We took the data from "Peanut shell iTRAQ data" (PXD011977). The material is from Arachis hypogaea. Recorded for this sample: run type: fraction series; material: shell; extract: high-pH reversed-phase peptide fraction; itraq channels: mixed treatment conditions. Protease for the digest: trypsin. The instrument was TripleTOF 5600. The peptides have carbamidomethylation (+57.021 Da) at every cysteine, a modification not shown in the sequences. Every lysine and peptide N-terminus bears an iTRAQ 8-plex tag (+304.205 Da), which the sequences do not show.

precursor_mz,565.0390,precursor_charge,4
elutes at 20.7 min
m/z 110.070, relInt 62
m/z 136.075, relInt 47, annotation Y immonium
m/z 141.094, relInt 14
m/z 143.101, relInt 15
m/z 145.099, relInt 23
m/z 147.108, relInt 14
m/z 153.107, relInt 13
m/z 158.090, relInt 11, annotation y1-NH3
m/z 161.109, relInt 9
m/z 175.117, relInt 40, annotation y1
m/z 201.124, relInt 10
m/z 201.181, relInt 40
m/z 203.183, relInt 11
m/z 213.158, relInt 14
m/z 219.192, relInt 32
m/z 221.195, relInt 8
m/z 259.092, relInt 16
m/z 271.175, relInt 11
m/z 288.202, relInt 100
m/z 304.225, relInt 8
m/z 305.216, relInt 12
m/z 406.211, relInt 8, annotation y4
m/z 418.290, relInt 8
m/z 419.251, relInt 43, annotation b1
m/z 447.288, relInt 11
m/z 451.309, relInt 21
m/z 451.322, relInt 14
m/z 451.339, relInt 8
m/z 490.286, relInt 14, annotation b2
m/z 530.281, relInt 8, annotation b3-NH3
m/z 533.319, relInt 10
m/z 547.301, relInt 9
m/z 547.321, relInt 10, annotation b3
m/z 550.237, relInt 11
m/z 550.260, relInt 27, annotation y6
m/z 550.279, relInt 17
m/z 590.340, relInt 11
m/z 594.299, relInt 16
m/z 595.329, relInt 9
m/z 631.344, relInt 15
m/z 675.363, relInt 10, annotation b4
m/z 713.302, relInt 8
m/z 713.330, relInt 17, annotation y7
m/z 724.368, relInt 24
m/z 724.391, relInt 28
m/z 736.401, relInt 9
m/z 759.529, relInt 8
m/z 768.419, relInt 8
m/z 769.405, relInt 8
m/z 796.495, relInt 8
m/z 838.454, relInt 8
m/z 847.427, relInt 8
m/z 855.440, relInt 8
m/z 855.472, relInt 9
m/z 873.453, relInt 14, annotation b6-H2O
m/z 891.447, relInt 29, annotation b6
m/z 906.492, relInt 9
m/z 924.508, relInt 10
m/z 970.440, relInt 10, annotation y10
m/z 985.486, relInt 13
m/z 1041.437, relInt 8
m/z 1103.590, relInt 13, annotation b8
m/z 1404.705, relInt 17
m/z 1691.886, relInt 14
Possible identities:
1) NAGQDTIVLAGAEYGSGSSR, very strong
Mods: only the fixed ones
Mass error: -0.9 ppm
Bonds covered: 11 of 19
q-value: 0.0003
Precursor neutral mass: 2256.127 Da